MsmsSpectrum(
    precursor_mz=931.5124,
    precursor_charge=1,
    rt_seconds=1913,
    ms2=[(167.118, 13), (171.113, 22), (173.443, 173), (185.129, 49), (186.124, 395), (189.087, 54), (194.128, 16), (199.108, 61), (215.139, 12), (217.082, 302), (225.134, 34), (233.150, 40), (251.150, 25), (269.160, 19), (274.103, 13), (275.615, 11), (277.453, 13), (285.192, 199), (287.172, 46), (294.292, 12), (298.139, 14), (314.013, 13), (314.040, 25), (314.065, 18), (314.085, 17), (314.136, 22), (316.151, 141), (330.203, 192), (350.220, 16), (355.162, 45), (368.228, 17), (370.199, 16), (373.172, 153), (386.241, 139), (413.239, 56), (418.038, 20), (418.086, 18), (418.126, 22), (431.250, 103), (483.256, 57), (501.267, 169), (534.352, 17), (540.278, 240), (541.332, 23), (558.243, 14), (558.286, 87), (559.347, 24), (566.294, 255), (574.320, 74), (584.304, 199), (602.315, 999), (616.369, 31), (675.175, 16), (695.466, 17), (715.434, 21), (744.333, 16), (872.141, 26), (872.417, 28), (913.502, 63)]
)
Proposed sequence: SEVGKTPTL, probability 99%
PTMs: none
Theoretical neutral mass: 930.5022 Da
Precursor error: +3.1 ppm
Matched intensity: 74%
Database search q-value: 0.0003
Organism: Homo sapiens
Measured neutral mass: 930.505 Da
Assigned peaks: int. TP-CO 171.113, int. GK 186.124, a2 189.087, int. TP 199.108, y2-H2O 215.139, b2 217.082, y2 233.150, int. GKT-H2O 269.160, int. VGK 285.192, int. GKT 287.172, b3 316.151, y3 330.203, b4-H2O 355.162, b4 373.172, int. VGKT 386.241, y4-H2O 413.239, y4 431.250, b5-H2O 483.256, b5 501.267, y5-H2O 541.332, y5 559.347, a6 574.320, b6-H2O 584.304, b6 602.315, y6 616.369, y7 715.434, precursor-H2O 913.502

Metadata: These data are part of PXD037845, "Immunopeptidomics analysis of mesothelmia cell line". organism=Homo sapiens. No digest: the peptides were measured without adding a protease. Instrument of acquisition: Orbitrap Fusion.